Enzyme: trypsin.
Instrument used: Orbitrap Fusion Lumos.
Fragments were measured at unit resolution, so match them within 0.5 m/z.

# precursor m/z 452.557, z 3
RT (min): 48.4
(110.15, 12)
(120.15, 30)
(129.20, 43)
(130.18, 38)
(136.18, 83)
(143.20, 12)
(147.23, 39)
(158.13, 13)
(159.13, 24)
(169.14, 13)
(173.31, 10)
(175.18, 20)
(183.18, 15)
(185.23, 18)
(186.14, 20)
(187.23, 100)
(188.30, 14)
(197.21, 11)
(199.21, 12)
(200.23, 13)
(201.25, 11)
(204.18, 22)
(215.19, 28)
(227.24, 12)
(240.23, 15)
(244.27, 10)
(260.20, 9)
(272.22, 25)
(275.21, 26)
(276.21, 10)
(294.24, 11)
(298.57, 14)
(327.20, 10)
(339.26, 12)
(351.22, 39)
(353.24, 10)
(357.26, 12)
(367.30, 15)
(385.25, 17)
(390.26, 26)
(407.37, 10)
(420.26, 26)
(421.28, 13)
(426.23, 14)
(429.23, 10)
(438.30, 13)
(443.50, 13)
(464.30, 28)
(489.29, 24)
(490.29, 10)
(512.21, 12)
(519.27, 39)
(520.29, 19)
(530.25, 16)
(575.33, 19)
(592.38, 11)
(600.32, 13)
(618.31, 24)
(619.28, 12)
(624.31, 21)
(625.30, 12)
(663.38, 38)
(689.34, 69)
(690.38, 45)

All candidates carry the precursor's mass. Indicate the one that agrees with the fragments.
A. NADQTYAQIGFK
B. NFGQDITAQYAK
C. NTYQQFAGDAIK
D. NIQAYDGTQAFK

Answer: A (NADQTYAQIGFK). Counting the matched b and y ions gives 9 for A, 2 for B, 4 for C and 3 for D.

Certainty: 0.99
Peak annotations: 136.18 -> imm Y; 129.20 -> y1-H2O; 147.23 -> y1; 351.22 -> y3; 663.38 -> y6; 120.15 -> imm F; 464.30 -> y4; 186.14 -> b2; 575.33 -> y5-NH3; 530.25 -> b5; 158.13 -> a2; 512.21 -> b5-H2O; 592.38 -> y5; 294.24 -> y2; 429.23 -> b4